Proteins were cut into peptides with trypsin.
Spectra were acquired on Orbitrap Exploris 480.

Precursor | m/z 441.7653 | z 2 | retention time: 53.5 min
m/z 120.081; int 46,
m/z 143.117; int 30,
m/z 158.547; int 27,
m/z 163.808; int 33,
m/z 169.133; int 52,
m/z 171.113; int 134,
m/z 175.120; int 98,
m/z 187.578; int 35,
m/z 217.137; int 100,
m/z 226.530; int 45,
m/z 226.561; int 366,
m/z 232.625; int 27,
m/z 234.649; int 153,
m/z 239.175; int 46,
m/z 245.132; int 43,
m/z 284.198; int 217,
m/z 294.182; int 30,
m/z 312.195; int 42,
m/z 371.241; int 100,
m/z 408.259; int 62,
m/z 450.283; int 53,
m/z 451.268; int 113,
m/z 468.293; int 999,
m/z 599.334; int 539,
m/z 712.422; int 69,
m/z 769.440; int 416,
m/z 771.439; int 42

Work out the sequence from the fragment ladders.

A precursor at m/z 441.7653 with charge 2+ means a neutral mass of 881.516 Da.

y series, C-terminal end first, starting from the mass of water plus a proton (19.018):
y1 175.120: +156.102 = R
y3 371.241: +196.121 = tentatively P + V, order unknown
y4 468.293: +97.052 = P
y5 599.334: +131.041 = M
y6 712.422: +113.088 = L/I
y7 769.440: +57.018 = G
Step from the final y ion to the whole peptide (MH+): 113.08 = L/I

b ions read from the N-terminal end; the starting point is a proton (1.007):
b2 171.113: +170.106 = tentatively A + V, or G + L/I, order unknown
b3 284.198: +113.085 = L/I

The steps fix LGLMP[196.121 Da]R, where a mass stands for residues that they leave open. Mass does not tell L from I, so L stands for either.

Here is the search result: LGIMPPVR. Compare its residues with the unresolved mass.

- PV: calculated 196.121, observed 196.121
Calculated mass 881.516 Da; observed 881.516 Da.

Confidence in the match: firm
Annotation: a2 = 143.117, b2 = 171.113, y1 = 175.120, internal IM-CO = 217.137, y4^2+ = 234.649, internal IM = 245.132, b3 = 284.198, internal PPV = 294.182, y3 = 371.241, y4-H2O = 450.283, y4-NH3 = 451.268, y4 = 468.293, y5 = 599.334, y6 = 712.422, y7 = 769.440